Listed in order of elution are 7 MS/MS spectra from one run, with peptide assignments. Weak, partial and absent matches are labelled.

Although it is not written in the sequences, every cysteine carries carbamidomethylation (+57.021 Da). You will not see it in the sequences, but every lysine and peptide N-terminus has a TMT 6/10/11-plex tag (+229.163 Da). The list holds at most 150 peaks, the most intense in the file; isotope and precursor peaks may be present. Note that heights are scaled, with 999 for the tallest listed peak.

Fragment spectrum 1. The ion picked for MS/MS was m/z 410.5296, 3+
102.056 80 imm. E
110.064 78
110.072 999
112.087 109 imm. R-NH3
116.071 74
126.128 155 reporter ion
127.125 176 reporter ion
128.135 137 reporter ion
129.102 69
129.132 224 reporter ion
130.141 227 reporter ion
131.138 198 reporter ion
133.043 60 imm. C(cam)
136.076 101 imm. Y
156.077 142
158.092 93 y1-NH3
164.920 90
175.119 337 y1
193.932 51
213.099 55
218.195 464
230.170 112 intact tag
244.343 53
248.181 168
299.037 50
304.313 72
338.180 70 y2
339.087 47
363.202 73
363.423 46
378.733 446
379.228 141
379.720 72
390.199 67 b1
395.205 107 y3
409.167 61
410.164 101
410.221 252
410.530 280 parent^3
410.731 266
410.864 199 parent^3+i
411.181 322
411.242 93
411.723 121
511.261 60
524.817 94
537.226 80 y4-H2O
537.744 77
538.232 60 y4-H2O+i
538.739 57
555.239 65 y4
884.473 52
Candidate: CRECGYR - probable
Mods: only the fixed ones
Monoisotopic mass: 1228.5644 Da
Explained intensity: 38%
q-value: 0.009

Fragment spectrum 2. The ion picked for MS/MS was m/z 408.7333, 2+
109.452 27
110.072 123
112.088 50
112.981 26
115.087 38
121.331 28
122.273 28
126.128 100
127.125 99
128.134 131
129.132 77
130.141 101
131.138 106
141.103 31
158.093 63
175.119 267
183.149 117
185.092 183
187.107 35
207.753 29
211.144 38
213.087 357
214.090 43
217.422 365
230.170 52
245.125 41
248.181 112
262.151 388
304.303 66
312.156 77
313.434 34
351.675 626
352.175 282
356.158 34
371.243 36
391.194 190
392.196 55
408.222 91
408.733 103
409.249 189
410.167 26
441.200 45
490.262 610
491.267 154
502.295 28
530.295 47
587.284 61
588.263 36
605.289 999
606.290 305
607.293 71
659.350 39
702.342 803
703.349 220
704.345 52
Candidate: no peptide assigned

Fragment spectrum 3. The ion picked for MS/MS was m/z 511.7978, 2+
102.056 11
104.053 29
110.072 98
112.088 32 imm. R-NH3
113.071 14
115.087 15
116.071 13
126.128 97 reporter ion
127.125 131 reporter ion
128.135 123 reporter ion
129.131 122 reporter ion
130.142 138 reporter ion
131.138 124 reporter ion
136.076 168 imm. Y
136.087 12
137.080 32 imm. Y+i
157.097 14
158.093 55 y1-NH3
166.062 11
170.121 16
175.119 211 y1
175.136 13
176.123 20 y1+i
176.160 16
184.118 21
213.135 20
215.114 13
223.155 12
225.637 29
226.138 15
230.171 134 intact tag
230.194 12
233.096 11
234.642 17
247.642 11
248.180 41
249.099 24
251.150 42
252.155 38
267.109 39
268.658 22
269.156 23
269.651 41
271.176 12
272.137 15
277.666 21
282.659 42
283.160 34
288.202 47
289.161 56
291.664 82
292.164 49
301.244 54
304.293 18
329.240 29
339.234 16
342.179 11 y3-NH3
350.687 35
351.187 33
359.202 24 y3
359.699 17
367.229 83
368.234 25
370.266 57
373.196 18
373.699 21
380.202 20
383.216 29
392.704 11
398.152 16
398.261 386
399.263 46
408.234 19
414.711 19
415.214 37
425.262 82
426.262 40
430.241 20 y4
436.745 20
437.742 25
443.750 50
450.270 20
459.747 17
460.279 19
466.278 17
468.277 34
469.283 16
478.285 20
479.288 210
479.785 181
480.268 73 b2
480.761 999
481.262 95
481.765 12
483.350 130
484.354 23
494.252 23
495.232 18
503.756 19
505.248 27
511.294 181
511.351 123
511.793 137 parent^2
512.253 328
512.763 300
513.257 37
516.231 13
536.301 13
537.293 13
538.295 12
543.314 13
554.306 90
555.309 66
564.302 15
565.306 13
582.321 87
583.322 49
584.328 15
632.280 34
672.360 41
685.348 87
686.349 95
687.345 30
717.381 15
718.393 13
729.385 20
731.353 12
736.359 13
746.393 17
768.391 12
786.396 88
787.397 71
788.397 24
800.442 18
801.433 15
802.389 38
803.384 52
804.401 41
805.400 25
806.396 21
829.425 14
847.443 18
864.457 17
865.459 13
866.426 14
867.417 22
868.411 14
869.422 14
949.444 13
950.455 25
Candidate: YSIASPR - possible
Probable second peptide in the scan: HTNYTMEHIR/3 at m/z 510.93, with y2 = 288.202, y3 = 425.262, b2 = 468.277, y4 = 554.306, b3 = 582.321, y5 = 685.348, y6 = 786.396

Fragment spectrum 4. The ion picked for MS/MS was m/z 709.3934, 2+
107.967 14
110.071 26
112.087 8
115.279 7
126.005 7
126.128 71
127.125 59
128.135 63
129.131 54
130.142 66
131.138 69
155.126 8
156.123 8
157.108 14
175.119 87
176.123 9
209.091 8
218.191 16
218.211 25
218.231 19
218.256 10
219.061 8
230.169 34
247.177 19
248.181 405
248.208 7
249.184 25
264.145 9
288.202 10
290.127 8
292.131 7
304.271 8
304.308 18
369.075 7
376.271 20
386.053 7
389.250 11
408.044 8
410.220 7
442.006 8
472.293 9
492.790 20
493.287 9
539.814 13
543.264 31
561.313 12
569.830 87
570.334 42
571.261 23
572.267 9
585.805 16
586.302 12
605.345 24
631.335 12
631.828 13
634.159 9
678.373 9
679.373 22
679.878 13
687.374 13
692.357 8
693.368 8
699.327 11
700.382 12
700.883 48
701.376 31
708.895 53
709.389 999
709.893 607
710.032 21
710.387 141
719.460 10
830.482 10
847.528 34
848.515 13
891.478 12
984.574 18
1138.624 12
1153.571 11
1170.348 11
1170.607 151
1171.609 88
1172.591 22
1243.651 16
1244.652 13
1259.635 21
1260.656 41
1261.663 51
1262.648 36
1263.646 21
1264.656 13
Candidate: no confident match

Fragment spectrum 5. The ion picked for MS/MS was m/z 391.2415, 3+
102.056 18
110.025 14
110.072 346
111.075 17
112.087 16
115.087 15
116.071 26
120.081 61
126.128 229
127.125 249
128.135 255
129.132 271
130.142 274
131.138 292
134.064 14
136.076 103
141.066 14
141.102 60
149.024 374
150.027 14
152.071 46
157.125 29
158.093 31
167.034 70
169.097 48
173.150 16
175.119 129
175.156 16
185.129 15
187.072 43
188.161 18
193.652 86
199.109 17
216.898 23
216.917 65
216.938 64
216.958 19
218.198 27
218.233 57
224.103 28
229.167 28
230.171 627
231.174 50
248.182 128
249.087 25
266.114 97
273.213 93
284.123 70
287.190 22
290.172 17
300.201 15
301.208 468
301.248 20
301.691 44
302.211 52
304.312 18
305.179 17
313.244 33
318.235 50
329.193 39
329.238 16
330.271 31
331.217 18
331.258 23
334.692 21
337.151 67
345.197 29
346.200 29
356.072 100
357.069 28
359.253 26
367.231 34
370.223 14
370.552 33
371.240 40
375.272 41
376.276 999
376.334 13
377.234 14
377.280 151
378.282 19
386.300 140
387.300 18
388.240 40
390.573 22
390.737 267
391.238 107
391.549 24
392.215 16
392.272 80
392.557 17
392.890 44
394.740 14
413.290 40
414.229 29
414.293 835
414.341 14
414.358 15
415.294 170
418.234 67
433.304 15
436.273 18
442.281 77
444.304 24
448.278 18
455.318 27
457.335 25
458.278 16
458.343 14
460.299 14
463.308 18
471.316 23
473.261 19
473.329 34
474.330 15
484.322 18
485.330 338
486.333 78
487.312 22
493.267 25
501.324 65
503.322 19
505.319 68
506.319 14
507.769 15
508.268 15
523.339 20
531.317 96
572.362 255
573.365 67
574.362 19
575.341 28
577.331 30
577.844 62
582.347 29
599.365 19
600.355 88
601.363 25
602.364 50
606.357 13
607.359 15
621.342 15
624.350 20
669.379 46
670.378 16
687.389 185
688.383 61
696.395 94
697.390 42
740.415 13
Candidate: unknown

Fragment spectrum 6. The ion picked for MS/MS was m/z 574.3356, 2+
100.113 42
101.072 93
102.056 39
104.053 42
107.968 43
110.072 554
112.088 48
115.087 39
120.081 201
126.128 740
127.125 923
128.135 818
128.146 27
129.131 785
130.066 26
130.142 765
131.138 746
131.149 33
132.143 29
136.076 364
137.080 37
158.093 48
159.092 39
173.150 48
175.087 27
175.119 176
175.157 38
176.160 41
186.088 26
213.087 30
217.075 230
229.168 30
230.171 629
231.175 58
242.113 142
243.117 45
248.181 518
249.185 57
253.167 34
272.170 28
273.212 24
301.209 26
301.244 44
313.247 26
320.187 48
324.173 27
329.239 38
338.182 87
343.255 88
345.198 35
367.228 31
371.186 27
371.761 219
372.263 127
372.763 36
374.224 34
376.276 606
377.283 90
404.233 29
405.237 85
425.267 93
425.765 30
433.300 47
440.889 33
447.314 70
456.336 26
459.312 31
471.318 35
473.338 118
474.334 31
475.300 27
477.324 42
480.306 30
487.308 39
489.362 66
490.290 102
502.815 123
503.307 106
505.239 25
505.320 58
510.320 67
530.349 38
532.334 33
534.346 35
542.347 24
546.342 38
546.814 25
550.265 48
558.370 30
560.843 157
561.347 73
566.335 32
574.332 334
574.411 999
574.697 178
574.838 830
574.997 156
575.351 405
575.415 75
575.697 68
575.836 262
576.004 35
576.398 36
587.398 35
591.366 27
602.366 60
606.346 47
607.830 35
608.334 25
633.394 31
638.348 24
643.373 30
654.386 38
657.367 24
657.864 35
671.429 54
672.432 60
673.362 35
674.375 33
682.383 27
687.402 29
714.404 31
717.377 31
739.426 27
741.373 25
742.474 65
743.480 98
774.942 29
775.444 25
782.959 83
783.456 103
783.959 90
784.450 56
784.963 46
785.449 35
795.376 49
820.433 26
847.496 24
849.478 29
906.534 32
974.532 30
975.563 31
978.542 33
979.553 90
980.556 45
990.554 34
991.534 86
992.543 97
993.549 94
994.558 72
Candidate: no confident match

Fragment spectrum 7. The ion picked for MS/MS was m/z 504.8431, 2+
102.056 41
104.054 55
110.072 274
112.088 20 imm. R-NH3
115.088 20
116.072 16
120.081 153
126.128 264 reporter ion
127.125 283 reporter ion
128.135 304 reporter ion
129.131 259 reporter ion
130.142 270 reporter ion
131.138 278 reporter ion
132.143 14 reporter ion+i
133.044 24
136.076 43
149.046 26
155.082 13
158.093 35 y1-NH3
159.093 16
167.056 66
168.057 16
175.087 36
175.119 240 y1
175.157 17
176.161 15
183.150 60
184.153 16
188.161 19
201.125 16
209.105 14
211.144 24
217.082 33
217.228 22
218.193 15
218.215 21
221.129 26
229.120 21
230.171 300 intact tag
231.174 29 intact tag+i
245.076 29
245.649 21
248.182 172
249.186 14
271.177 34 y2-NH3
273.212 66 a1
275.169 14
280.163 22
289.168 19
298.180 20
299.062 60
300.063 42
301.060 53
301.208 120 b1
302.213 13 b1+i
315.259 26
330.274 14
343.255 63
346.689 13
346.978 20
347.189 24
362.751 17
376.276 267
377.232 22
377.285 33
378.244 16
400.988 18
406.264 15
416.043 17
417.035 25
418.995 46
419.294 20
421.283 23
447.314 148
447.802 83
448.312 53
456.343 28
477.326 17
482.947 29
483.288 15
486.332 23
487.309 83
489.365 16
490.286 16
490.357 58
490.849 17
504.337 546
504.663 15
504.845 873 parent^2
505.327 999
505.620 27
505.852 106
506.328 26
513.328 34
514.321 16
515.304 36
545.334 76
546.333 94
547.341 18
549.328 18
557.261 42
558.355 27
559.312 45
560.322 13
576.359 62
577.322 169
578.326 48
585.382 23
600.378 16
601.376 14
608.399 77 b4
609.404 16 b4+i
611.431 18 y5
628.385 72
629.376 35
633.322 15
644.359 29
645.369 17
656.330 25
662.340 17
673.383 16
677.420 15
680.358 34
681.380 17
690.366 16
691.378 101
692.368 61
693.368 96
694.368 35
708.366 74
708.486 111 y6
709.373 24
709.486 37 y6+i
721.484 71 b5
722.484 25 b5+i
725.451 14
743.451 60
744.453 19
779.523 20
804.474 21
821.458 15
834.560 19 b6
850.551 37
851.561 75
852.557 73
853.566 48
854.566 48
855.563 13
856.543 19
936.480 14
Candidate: APPLLLR - likely
Probable second peptide in the scan: IM(ox)SMIDEAK/3 at m/z 504.61, with y1 = 376.276, y2 = 447.314, y3 = 576.359, b3 = 577.322, b4 = 708.366, y5 = 804.474, b6 = 936.480

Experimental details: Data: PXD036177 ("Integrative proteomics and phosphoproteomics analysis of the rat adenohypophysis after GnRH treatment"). Source organism: Rattus norvegicus. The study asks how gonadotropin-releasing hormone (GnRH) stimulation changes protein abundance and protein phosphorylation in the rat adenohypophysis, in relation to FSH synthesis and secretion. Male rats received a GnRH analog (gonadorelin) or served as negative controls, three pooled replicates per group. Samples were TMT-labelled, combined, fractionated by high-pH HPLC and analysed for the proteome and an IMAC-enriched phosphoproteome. Sample details: material: adenohypophysis; multiplexed conditions: negative control and GnRH (gonadorelin) treated. Proteins were subjected to digestion with trypsin. Run on Q Exactive HF, fragmented with HCD.